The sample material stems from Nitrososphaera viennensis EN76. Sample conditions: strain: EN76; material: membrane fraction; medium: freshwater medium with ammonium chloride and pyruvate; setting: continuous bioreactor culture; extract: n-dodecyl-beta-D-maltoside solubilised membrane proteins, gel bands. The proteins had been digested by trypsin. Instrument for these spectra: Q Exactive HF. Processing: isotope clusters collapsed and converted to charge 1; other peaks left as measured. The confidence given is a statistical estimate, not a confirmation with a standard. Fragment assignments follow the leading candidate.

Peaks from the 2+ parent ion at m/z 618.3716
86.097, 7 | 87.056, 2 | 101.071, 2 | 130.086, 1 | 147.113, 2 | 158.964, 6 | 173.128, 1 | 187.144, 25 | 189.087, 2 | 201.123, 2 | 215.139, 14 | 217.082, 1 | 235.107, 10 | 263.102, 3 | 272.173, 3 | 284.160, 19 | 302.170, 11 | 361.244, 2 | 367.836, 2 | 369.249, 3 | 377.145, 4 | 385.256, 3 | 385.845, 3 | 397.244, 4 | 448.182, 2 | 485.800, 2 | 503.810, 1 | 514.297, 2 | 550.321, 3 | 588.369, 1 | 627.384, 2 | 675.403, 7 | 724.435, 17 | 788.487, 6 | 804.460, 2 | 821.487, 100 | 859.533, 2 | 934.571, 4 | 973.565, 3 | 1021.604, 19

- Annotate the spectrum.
  86.097 = Imm-L/I, 173.128 = int. LS-CO, 187.144 = a2, 201.123 = int. LS, 215.139 = b2, 272.173 = y2, 284.160 = b3-H2O, 302.170 = b3, 385.256 = y3, 397.244 = b4-H2O, 514.297 = y4, 550.321 = int. PPIEI, 627.384 = y5, 724.435 = y6, 804.460 = y7-NH3, 821.487 = y7, 934.571 = y8, 1021.604 = y9

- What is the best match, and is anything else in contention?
  TLSLPPIEIPR
Estimated confidence: 99%

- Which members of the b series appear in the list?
  b2 and b3.